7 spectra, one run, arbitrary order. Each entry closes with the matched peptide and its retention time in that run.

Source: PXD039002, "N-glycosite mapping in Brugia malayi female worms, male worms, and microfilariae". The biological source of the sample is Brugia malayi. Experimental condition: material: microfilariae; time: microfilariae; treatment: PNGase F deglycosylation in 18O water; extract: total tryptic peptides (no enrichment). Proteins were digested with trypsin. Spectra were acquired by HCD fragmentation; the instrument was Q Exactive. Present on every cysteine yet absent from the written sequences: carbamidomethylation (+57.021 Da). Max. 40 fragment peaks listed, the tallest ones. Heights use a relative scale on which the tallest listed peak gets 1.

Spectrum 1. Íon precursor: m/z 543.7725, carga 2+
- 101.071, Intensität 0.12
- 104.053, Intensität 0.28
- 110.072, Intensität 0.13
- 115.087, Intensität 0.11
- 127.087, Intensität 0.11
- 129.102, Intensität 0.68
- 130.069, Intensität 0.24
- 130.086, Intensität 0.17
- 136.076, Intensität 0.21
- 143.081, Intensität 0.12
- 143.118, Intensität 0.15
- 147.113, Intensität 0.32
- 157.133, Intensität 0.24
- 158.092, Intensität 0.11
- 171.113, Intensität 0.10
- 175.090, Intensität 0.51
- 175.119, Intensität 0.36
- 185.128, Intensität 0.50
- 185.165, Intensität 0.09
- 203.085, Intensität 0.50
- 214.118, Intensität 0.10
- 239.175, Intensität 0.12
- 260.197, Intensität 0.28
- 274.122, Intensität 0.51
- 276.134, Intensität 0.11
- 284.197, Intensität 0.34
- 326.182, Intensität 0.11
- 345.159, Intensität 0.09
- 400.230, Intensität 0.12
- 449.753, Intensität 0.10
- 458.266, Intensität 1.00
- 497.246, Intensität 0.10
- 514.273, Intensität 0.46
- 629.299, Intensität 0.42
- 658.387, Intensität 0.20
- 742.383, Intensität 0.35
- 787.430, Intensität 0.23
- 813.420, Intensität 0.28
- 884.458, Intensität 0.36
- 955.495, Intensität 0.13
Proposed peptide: MAAAIDNGPAR (confidence 99%)
Interpreted peaks:
- 101.071, Intensität 0.12 <n/a>
- 104.053, Intensität 0.28 <Imm-M>
- 110.072, Intensität 0.13 <n/a>
- 115.087, Intensität 0.11 <internal AA-CO>
- 127.087, Intensität 0.11 <n/a>
- 129.102, Intensität 0.68 <n/a>
- 130.069, Intensität 0.24 <n/a>
- 130.086, Intensität 0.17 <n/a>
- 136.076, Intensität 0.21 <n/a>
- 143.081, Intensität 0.12 <internal AA>
- 143.118, Intensität 0.15 <n/a>
- 147.113, Intensität 0.32 <n/a>
- 157.133, Intensität 0.24 <internal AI-CO>
- 158.092, Intensität 0.11 <y1-NH3>
- 171.113, Intensität 0.10 <n/a>
- 175.090, Intensität 0.51 <a2>
- 175.119, Intensität 0.36 <y1>
- 185.128, Intensität 0.50 <internal AI>
- 185.165, Intensität 0.09 <n/a>
- 203.085, Intensität 0.50 <b2>
- 214.118, Intensität 0.10 <internal AAA>
- 239.175, Intensität 0.12 <n/a>
- 260.197, Intensität 0.28 <n/a>
- 274.122, Intensität 0.51 <b3>
- 276.134, Intensität 0.11 <n/a>
- 284.197, Intensität 0.34 <n/a>
- 326.182, Intensität 0.11 <y3-NH3>
- 345.159, Intensität 0.09 <b4>
- 400.230, Intensität 0.12 <y4>
- 449.753, Intensität 0.10 <n/a>
- 458.266, Intensität 1.00 <n/a>
- 497.246, Intensität 0.10 <y5-NH3>
- 514.273, Intensität 0.46 <y5>
- 629.299, Intensität 0.42 <y6>
- 658.387, Intensität 0.20 <n/a>
- 742.383, Intensität 0.35 <y7>
- 787.430, Intensität 0.23 <n/a>
- 813.420, Intensität 0.28 <y8>
- 884.458, Intensität 0.36 <y9>
- 955.495, Intensität 0.13 <y10>
Elution time: 30.5 minutes

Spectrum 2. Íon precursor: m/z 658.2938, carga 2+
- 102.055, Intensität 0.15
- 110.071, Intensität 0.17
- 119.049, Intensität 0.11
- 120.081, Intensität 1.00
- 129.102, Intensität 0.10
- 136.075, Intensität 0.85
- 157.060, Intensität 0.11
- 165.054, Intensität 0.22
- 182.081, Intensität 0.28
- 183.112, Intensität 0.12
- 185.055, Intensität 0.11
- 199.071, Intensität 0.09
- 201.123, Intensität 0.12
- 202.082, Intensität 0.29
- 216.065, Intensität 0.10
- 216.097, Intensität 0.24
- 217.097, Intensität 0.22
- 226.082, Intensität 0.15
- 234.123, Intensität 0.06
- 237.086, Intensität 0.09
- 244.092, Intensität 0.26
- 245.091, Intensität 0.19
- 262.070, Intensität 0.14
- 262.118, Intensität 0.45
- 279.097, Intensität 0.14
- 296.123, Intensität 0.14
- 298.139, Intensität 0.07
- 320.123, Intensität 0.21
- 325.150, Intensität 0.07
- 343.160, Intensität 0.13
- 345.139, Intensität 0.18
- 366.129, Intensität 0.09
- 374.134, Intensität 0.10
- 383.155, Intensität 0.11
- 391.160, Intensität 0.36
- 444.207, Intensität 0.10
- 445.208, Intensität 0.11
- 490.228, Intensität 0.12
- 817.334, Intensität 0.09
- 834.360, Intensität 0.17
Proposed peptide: FNEVTNEVSNY (confidence 99%)
Interpreted peaks:
- 102.055, Intensität 0.15 <Imm-E>
- 110.071, Intensität 0.17 <n/a>
- 119.049, Intensität 0.11 <n/a>
- 120.081, Intensität 1.00 <Imm-F>
- 129.102, Intensität 0.10 <n/a>
- 136.075, Intensität 0.85 <Imm-Y>
- 157.060, Intensität 0.11 <n/a>
- 165.054, Intensität 0.22 <n/a>
- 182.081, Intensität 0.28 <y1>
- 183.112, Intensität 0.12 <internal VT-H2O>
- 185.055, Intensität 0.11 <n/a>
- 199.071, Intensität 0.09 <n/a>
- 201.123, Intensität 0.12 <internal VT>
- 202.082, Intensität 0.29 <internal SN>
- 216.065, Intensität 0.10 <n/a>
- 216.097, Intensität 0.24 <internal TN>
- 217.097, Intensität 0.22 <n/a>
- 226.082, Intensität 0.15 <internal NE-H2O>
- 234.123, Intensität 0.06 <a2>
- 237.086, Intensität 0.09 <n/a>
- 244.092, Intensität 0.26 <internal NE>
- 245.091, Intensität 0.19 <b2-NH3>
- 262.070, Intensität 0.14 <n/a>
- 262.118, Intensität 0.45 <b2>
- 279.097, Intensität 0.14 <y2-NH3>
- 296.123, Intensität 0.14 <y2>
- 298.139, Intensität 0.07 <n/a>
- 320.123, Intensität 0.21 <n/a>
- 325.150, Intensität 0.07 <internal NEV-H2O>
- 343.160, Intensität 0.13 <internal NEV>
- 345.139, Intensität 0.18 <internal TNE>
- 366.129, Intensität 0.09 <y3-NH3>
- 374.134, Intensität 0.10 <b3-NH3>
- 383.155, Intensität 0.11 <y3>
- 391.160, Intensität 0.36 <b3>
- 444.207, Intensität 0.10 <internal NEVT>
- 445.208, Intensität 0.11 <n/a>
- 490.228, Intensität 0.12 <b4>
- 817.334, Intensität 0.09 <b7-NH3>
- 834.360, Intensität 0.17 <b7>
Elution time: 62.9 minutes

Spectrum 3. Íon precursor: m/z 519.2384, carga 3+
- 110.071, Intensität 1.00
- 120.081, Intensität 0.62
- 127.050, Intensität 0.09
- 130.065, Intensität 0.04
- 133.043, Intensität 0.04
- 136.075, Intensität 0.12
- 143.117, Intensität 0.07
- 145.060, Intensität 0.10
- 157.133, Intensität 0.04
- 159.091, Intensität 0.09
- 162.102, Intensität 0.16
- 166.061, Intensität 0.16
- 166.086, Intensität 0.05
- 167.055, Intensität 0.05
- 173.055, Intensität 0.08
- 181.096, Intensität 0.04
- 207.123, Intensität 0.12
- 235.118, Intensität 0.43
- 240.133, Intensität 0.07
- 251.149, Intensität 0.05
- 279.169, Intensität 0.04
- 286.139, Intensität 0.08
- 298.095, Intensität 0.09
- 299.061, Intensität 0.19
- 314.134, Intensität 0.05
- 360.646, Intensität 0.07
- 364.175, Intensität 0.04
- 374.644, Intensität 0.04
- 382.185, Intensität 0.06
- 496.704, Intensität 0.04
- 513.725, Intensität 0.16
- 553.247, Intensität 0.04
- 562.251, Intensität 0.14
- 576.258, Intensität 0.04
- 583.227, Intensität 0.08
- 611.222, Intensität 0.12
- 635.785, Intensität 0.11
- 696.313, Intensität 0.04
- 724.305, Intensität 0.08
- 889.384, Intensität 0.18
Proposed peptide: DGLFPHPTDCHLF (confidence 99%)
Interpreted peaks:
- 110.071, Intensität 1.00 <Imm-H>
- 120.081, Intensität 0.62 <Imm-F>
- 127.050, Intensität 0.09 <n/a>
- 130.065, Intensität 0.04 <n/a>
- 133.043, Intensität 0.04 <Imm-C(cam)>
- 136.075, Intensität 0.12 <n/a>
- 143.117, Intensität 0.07 <n/a>
- 145.060, Intensität 0.10 <a2>
- 157.133, Intensität 0.04 <n/a>
- 159.091, Intensität 0.09 <n/a>
- 162.102, Intensität 0.16 <n/a>
- 166.061, Intensität 0.16 <n/a>
- 166.086, Intensität 0.05 <y1>
- 167.055, Intensität 0.05 <n/a>
- 173.055, Intensität 0.08 <b2>
- 181.096, Intensität 0.04 <n/a>
- 207.123, Intensität 0.12 <internal PH-CO>
- 235.118, Intensität 0.43 <internal PH>
- 240.133, Intensität 0.07 <n/a>
- 251.149, Intensität 0.05 <internal HL>
- 279.169, Intensität 0.04 <y2>
- 286.139, Intensität 0.08 <b3>
- 298.095, Intensität 0.09 <internal CH>
- 299.061, Intensität 0.19 <n/a>
- 314.134, Intensität 0.05 <internal PTD>
- 360.646, Intensität 0.07 <n/a>
- 364.175, Intensität 0.04 <n/a>
- 374.644, Intensität 0.04 <n/a>
- 382.185, Intensität 0.06 <internal FPH>
- 496.704, Intensität 0.04 <n/a>
- 513.725, Intensität 0.16 <y8(2+)>
- 553.247, Intensität 0.04 <y9-H2O(2+)>
- 562.251, Intensität 0.14 <y9(2+)>
- 576.258, Intensität 0.04 <y4>
- 583.227, Intensität 0.08 <n/a>
- 611.222, Intensität 0.12 <internal PTDCH>
- 635.785, Intensität 0.11 <y10(2+)>
- 696.313, Intensität 0.04 <n/a>
- 724.305, Intensität 0.08 <internal PTDCHL>
- 889.384, Intensität 0.18 <y7>
Elution time: 87.5 minutes

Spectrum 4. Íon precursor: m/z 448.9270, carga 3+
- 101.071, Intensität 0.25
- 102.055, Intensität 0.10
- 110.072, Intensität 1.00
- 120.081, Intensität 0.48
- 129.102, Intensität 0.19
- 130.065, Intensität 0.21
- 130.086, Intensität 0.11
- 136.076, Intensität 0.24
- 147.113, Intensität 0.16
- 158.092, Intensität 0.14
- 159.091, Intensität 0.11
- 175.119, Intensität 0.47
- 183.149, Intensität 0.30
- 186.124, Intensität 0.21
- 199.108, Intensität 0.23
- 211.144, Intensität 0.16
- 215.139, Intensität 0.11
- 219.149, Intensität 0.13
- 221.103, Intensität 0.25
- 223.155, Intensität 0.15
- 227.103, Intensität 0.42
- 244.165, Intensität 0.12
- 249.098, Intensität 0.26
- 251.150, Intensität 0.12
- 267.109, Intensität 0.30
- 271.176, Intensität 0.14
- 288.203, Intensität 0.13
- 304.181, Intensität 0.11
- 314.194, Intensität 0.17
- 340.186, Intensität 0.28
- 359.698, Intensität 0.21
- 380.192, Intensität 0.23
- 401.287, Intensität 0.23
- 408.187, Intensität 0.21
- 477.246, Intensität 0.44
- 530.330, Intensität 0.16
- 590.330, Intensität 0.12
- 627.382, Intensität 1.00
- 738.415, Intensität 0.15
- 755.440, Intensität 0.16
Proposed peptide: PLEHIQPEILR (confidence 99%)
Interpreted peaks:
- 101.071, Intensität 0.25 <Imm-Q>
- 102.055, Intensität 0.10 <Imm-E>
- 110.072, Intensität 1.00 <Imm-H>
- 120.081, Intensität 0.48 <n/a>
- 129.102, Intensität 0.19 <n/a>
- 130.065, Intensität 0.21 <n/a>
- 130.086, Intensität 0.11 <n/a>
- 136.076, Intensität 0.24 <n/a>
- 147.113, Intensität 0.16 <n/a>
- 158.092, Intensität 0.14 <y1-NH3>
- 159.091, Intensität 0.11 <n/a>
- 175.119, Intensität 0.47 <y1>
- 183.149, Intensität 0.30 <a2>
- 186.124, Intensität 0.21 <n/a>
- 199.108, Intensität 0.23 <internal PE-CO>
- 211.144, Intensität 0.16 <b2>
- 215.139, Intensität 0.11 <n/a>
- 219.149, Intensität 0.13 <n/a>
- 221.103, Intensität 0.25 <n/a>
- 223.155, Intensität 0.15 <internal HI-CO>
- 227.103, Intensität 0.42 <internal PE>
- 244.165, Intensität 0.12 <n/a>
- 249.098, Intensität 0.26 <internal EH-H2O>
- 251.150, Intensität 0.12 <internal HI>
- 267.109, Intensität 0.30 <internal EH>
- 271.176, Intensität 0.14 <y2-NH3>
- 288.203, Intensität 0.13 <y2>
- 304.181, Intensität 0.11 <n/a>
- 314.194, Intensität 0.17 <y5(2+)>
- 340.186, Intensität 0.28 <b3>
- 359.698, Intensität 0.21 <b6(2+)>
- 380.192, Intensität 0.23 <internal LEH>
- 401.287, Intensität 0.23 <y3>
- 408.187, Intensität 0.21 <n/a>
- 477.246, Intensität 0.44 <b4>
- 530.330, Intensität 0.16 <y4>
- 590.330, Intensität 0.12 <b5>
- 627.382, Intensität 1.00 <y5>
- 738.415, Intensität 0.15 <y6-NH3>
- 755.440, Intensität 0.16 <y6>
Elution time: 54.6 minutes

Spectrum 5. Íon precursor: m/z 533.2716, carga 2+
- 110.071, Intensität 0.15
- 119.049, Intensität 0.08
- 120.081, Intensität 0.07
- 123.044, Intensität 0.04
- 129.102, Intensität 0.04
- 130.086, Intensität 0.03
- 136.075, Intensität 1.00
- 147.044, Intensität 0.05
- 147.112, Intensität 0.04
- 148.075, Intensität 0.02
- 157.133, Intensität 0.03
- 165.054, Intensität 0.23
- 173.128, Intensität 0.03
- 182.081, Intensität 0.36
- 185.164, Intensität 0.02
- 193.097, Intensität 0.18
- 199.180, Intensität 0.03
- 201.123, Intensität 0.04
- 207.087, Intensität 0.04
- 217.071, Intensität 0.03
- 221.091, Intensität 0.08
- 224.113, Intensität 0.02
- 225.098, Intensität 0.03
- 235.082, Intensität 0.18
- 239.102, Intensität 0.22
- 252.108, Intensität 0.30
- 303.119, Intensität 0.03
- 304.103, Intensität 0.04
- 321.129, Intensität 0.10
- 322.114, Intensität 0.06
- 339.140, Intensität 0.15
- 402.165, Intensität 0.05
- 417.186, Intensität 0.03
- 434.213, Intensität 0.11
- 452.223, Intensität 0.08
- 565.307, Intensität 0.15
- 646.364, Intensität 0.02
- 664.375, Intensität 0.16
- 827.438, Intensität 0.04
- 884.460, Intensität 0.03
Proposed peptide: NHSILVYGY (confidence 99%)
Interpreted peaks:
- 110.071, Intensität 0.15 <Imm-H>
- 119.049, Intensität 0.08 <n/a>
- 120.081, Intensität 0.07 <n/a>
- 123.044, Intensität 0.04 <n/a>
- 129.102, Intensität 0.04 <n/a>
- 130.086, Intensität 0.03 <n/a>
- 136.075, Intensität 1.00 <Imm-Y>
- 147.044, Intensität 0.05 <n/a>
- 147.112, Intensität 0.04 <n/a>
- 148.075, Intensität 0.02 <n/a>
- 157.133, Intensität 0.03 <n/a>
- 165.054, Intensität 0.23 <n/a>
- 173.128, Intensität 0.03 <internal SI-CO>
- 182.081, Intensität 0.36 <y1>
- 185.164, Intensität 0.02 <n/a>
- 193.097, Intensität 0.18 <n/a>
- 199.180, Intensität 0.03 <n/a>
- 201.123, Intensität 0.04 <internal SI>
- 207.087, Intensität 0.04 <internal HS-H2O>
- 217.071, Intensität 0.03 <n/a>
- 221.091, Intensität 0.08 <y2-H2O>
- 224.113, Intensität 0.02 <a2>
- 225.098, Intensität 0.03 <internal HS>
- 235.082, Intensität 0.18 <b2-NH3>
- 239.102, Intensität 0.22 <y2>
- 252.108, Intensität 0.30 <b2>
- 303.119, Intensität 0.03 <n/a>
- 304.103, Intensität 0.04 <n/a>
- 321.129, Intensität 0.10 <b3-H2O>
- 322.114, Intensität 0.06 <b3-NH3>
- 339.140, Intensität 0.15 <b3>
- 402.165, Intensität 0.05 <y3>
- 417.186, Intensität 0.03 <n/a>
- 434.213, Intensität 0.11 <b4-H2O>
- 452.223, Intensität 0.08 <b4>
- 565.307, Intensität 0.15 <b5>
- 646.364, Intensität 0.02 <b6-H2O>
- 664.375, Intensität 0.16 <b6>
- 827.438, Intensität 0.04 <b7>
- 884.460, Intensität 0.03 <b8>
Elution time: 62.9 minutes

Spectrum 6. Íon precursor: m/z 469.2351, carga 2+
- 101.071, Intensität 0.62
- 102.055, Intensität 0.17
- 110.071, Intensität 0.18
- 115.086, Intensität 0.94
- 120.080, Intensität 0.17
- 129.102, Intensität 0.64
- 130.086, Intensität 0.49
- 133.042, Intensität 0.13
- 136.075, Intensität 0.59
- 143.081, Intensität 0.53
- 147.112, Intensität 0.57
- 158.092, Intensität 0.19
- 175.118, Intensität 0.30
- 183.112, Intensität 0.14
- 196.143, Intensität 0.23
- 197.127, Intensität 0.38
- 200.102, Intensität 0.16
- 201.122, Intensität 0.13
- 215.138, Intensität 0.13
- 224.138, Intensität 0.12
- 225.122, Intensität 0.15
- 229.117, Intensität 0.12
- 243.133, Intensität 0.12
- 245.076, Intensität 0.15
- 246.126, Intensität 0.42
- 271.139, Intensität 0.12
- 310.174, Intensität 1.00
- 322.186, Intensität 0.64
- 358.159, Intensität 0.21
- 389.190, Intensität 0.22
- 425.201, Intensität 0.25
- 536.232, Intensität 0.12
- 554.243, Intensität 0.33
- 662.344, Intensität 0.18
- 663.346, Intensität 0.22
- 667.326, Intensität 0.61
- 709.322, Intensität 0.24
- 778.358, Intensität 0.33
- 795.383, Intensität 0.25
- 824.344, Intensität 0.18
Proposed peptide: AAQLEDYK (confidence 99%)
Interpreted peaks:
- 101.071, Intensität 0.62 <Imm-Q>
- 102.055, Intensität 0.17 <Imm-E>
- 110.071, Intensität 0.18 <n/a>
- 115.086, Intensität 0.94 <a2>
- 120.080, Intensität 0.17 <n/a>
- 129.102, Intensität 0.64 <y1-H2O>
- 130.086, Intensität 0.49 <y1-NH3>
- 133.042, Intensität 0.13 <n/a>
- 136.075, Intensität 0.59 <Imm-Y>
- 143.081, Intensität 0.53 <b2>
- 147.112, Intensität 0.57 <y1>
- 158.092, Intensität 0.19 <n/a>
- 175.118, Intensität 0.30 <n/a>
- 183.112, Intensität 0.14 <n/a>
- 196.143, Intensität 0.23 <n/a>
- 197.127, Intensität 0.38 <n/a>
- 200.102, Intensität 0.16 <internal AQ>
- 201.122, Intensität 0.13 <n/a>
- 215.138, Intensität 0.13 <internal LE-CO>
- 224.138, Intensität 0.12 <n/a>
- 225.122, Intensität 0.15 <internal LE-H2O>
- 229.117, Intensität 0.12 <n/a>
- 243.133, Intensität 0.12 <internal LE>
- 245.076, Intensität 0.15 <internal ED>
- 246.126, Intensität 0.42 <n/a>
- 271.139, Intensität 0.12 <b3>
- 310.174, Intensität 1.00 <y2>
- 322.186, Intensität 0.64 <n/a>
- 358.159, Intensität 0.21 <internal LED>
- 389.190, Intensität 0.22 <y6-H2O(2+)>
- 425.201, Intensität 0.25 <y3>
- 536.232, Intensität 0.12 <y4-H2O>
- 554.243, Intensität 0.33 <y4>
- 662.344, Intensität 0.18 <n/a>
- 663.346, Intensität 0.22 <n/a>
- 667.326, Intensität 0.61 <y5>
- 709.322, Intensität 0.24 <n/a>
- 778.358, Intensität 0.33 <y6-NH3>
- 795.383, Intensität 0.25 <y6>
- 824.344, Intensität 0.18 <n/a>
Elution time: 28.5 minutes

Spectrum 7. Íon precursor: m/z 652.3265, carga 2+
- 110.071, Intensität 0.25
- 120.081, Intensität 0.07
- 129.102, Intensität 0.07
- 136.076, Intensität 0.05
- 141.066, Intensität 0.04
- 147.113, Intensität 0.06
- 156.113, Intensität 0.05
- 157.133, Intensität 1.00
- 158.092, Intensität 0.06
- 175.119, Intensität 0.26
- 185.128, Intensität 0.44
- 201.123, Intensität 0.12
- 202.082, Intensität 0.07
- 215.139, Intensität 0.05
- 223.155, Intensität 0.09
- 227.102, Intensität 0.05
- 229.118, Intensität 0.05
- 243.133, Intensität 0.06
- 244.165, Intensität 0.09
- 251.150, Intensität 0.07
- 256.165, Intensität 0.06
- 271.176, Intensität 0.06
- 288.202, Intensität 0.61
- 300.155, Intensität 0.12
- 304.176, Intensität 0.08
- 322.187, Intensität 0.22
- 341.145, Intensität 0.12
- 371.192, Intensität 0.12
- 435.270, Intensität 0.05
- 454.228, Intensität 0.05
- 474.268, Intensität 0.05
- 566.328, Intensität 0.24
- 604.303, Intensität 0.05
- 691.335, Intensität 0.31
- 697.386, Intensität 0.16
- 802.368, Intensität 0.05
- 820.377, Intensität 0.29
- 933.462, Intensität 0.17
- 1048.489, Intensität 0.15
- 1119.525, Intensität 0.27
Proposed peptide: AIADLESNSDIR (confidence 99%)
Interpreted peaks:
- 110.071, Intensität 0.25 <n/a>
- 120.081, Intensität 0.07 <n/a>
- 129.102, Intensität 0.07 <n/a>
- 136.076, Intensität 0.05 <n/a>
- 141.066, Intensität 0.04 <n/a>
- 147.113, Intensität 0.06 <n/a>
- 156.113, Intensität 0.05 <n/a>
- 157.133, Intensität 1.00 <a2>
- 158.092, Intensität 0.06 <y1-NH3>
- 175.119, Intensität 0.26 <y1>
- 185.128, Intensität 0.44 <b2>
- 201.123, Intensität 0.12 <internal DL-CO>
- 202.082, Intensität 0.07 <internal SN>
- 215.139, Intensität 0.05 <internal LE-CO>
- 223.155, Intensität 0.09 <n/a>
- 227.102, Intensität 0.05 <n/a>
- 229.118, Intensität 0.05 <internal DL>
- 243.133, Intensität 0.06 <internal LE>
- 244.165, Intensität 0.09 <n/a>
- 251.150, Intensität 0.07 <n/a>
- 256.165, Intensität 0.06 <b3>
- 271.176, Intensität 0.06 <y2-NH3>
- 288.202, Intensität 0.61 <y2>
- 300.155, Intensität 0.12 <internal IAD>
- 304.176, Intensität 0.08 <n/a>
- 322.187, Intensität 0.22 <n/a>
- 341.145, Intensität 0.12 <n/a>
- 371.192, Intensität 0.12 <b4>
- 435.270, Intensität 0.05 <n/a>
- 454.228, Intensität 0.05 <n/a>
- 474.268, Intensität 0.05 <n/a>
- 566.328, Intensität 0.24 <n/a>
- 604.303, Intensität 0.05 <y5>
- 691.335, Intensität 0.31 <y6>
- 697.386, Intensität 0.16 <n/a>
- 802.368, Intensität 0.05 <y7-H2O>
- 820.377, Intensität 0.29 <y7>
- 933.462, Intensität 0.17 <y8>
- 1048.489, Intensität 0.15 <y9>
- 1119.525, Intensität 0.27 <y10>
Elution time: 50.6 minutes